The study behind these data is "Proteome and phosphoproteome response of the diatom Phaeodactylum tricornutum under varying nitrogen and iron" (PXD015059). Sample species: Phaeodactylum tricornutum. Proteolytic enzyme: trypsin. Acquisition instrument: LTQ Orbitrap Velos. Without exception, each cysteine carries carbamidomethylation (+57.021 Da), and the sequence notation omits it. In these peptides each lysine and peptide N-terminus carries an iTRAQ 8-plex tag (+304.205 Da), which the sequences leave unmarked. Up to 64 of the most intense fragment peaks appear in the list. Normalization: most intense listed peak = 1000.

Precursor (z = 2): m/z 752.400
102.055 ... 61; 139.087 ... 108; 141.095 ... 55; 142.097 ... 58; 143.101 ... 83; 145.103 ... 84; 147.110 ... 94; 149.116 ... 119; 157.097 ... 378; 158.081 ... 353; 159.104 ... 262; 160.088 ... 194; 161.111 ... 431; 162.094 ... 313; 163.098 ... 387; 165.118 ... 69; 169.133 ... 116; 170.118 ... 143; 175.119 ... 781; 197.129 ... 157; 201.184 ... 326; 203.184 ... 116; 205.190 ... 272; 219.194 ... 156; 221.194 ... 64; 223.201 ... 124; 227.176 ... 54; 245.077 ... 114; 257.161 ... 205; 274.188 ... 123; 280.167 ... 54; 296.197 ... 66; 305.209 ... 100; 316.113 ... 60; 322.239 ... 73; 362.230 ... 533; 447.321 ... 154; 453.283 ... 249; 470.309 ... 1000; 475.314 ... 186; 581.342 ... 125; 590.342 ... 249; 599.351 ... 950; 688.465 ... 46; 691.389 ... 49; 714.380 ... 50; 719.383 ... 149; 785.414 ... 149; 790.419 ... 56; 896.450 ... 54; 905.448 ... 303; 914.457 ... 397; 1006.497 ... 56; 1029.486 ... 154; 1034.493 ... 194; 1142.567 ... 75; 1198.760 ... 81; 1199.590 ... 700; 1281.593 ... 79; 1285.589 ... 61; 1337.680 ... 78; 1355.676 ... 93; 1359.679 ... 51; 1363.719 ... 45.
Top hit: GIDEADQ[Deamidated]PVVR 0.99
Modified residues: deamidation on Q7; Elemental formula: C57[13C]7H106N17[15N]O23; Monoisotopic mass: 1502.7883 Da; Bonds covered: 9 of 10; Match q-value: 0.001; Source protein: Elongation factor G, mitochondrial (PHATRDRAFT_11189, B7FVU7); Residues: 319-329; Precursor neutral mass: 1502.785 Da
Fragment matches: y1 at 175.119 | y2 at 274.188 | y4 at 470.309 | y5 at 599.351 | y6 at 714.380 | y7 at 785.414 | y8 at 914.457 | y9 at 1029.486 | y10 at 1142.567 | b1 at 362.230 | b2 at 475.314 | b3 at 590.342 | b4 at 719.383 | b5 at 790.419 | b6 at 905.448 | b7 at 1034.493 | y2-NH3 at 257.161 | y4-NH3 at 453.283 | y8-H2O at 896.450 | a2 at 447.321 | a4 at 691.389 | a7 at 1006.497 | PV-CO internal at 169.133 | PV internal at 197.129 | DE internal at 245.077 | PVV internal at 296.197 | DEA internal at 316.113 | imm(E) at 102.055